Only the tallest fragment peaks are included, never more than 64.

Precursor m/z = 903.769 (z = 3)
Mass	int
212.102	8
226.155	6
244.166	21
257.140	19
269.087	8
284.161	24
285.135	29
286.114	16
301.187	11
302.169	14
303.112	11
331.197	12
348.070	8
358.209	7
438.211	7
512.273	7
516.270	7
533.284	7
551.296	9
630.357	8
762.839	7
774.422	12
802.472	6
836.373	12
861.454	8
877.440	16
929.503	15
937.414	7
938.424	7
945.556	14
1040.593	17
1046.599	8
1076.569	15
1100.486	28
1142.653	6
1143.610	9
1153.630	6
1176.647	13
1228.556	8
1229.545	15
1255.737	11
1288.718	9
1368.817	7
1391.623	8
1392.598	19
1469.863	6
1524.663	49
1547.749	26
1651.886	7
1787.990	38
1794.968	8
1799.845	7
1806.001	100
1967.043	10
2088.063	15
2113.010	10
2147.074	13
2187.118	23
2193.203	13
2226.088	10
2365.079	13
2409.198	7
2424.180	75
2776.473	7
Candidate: NGNPTIEAIHDPNMEFSNGNILSPK
Estimated confidence: strong
Close rivals: -
Mods: none
Molecular formula: C116H181N33O40S
Matched intensity: 24%
Cleavages seen: 9 of 24
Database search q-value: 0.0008
Protein match: Metalloendopeptidase (NEMVEDRAFT_v1g92285, A7RSP5)
Residues: 141-165
Taxon: Nematostella vectensis
Order not shown by the fragments: N1-N3, P4-T5, E7-I9, H10-D11, P12-E15, S17-L22, P24-K25
Interpreted peaks: y2-H2O 226.155, y2 244.166, b3-NH3 269.087, b3 286.114, y3 331.197, int PTIEA 512.273, y9 929.503, y10 1076.569, y14 1547.749, y16 1799.845, y19 2113.010, y20 2226.088, y22 2424.180

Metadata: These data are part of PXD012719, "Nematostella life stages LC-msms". The sample originates from Nematostella vectensis. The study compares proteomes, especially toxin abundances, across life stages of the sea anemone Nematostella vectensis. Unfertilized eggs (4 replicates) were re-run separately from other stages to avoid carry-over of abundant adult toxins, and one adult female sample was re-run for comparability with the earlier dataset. Proteins were proteolysed with trypsin. These spectra were measured on Q Exactive. Processing: isotope clusters collapsed and converted to charge 1; other peaks left as measured.